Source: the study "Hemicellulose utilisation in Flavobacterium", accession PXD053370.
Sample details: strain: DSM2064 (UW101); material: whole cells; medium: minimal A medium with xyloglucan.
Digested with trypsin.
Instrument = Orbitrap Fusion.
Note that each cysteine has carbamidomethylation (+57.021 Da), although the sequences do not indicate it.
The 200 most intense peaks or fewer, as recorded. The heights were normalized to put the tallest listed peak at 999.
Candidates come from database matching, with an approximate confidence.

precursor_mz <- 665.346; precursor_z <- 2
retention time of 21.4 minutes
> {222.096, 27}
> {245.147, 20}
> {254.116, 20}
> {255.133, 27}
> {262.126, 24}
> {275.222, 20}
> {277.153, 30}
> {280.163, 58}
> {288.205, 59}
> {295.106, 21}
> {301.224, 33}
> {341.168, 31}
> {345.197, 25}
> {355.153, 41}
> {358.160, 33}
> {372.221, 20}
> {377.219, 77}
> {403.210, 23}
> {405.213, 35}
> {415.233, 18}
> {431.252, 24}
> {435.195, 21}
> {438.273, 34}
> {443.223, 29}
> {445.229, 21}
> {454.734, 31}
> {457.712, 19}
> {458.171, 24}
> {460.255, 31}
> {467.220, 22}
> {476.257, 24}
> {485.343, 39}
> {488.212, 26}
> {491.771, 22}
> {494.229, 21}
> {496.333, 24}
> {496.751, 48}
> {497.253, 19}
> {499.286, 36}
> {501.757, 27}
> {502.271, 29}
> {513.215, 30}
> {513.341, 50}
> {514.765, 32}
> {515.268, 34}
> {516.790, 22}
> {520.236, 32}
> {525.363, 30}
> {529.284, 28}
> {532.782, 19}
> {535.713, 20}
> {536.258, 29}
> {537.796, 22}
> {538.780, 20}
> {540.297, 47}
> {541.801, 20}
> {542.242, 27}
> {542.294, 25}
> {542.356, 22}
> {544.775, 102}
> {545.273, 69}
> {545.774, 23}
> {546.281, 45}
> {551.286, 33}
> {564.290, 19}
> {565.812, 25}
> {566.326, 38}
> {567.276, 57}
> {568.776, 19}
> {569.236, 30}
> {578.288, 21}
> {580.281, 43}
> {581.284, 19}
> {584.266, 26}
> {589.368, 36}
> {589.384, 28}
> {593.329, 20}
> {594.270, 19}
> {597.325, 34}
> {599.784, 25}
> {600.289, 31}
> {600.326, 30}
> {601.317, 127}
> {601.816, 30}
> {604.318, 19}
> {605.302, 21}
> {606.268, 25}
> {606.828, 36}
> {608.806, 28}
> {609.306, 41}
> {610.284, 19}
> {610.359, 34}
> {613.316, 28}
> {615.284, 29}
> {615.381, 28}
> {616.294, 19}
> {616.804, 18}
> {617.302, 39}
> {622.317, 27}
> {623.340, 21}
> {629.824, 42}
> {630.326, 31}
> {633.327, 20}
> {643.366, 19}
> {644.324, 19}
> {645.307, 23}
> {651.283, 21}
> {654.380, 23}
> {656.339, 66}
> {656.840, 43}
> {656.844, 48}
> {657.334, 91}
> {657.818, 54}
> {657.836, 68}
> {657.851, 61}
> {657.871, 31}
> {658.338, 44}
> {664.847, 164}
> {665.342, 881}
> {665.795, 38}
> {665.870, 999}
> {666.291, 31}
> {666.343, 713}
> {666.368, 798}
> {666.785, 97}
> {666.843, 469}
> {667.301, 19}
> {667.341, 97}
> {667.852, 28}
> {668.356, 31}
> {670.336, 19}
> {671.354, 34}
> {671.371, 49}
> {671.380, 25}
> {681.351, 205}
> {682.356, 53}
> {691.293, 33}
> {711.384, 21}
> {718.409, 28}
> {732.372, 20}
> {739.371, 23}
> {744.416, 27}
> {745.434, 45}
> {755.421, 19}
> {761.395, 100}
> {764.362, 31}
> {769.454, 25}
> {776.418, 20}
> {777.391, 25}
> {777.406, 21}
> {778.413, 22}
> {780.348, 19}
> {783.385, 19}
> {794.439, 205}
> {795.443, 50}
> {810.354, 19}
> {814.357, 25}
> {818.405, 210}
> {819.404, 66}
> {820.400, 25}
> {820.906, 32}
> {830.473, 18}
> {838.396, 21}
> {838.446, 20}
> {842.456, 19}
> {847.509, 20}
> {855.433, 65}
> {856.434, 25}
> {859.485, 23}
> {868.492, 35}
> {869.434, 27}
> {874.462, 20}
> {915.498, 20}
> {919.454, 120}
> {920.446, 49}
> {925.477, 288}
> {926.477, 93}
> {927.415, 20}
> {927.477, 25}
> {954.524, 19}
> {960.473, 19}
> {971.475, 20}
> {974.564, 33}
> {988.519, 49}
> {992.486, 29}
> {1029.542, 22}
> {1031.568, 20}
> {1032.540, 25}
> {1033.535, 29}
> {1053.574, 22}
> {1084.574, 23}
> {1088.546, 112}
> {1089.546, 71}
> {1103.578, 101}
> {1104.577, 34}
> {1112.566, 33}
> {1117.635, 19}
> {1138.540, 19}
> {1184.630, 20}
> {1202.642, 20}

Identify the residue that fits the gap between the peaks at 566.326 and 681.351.
Here the gap is 115.025, a match for aspartate (D) with its residue mass of 115.027.

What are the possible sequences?
  AGLYMIDQYKK | 0.99

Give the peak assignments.
377.219: a4, 405.213: b4, 438.273: y3, 454.734: y7-NH3²⁺, 520.236: int IDQY, 536.258: b5, 544.775: y8²⁺, 545.273: y8²⁺+i, 545.774: y8²⁺+2i, 566.326: y4, 601.317: y9²⁺, 601.816: y9²⁺+i, 629.824: y10²⁺, 630.326: y10²⁺+i, 656.339: prec-H2O²⁺, 656.840: prec-H2O²⁺+i, 656.844: prec-H2O²⁺+i, 665.342: prec²⁺, 681.351: y5, 682.356: y5+i, 764.362: b7, 776.418: y6-H2O, 777.406: y6-NH3, 794.439: y6, 795.443: y6+i, 925.477: y7, 926.477: y7+i, 927.477: y7+2i, 1088.546: y8, 1089.546: y8+i

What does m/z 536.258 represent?
For m/z 536.258, the assignment is b5: the first 5 residues (AGLYM), charge 1+.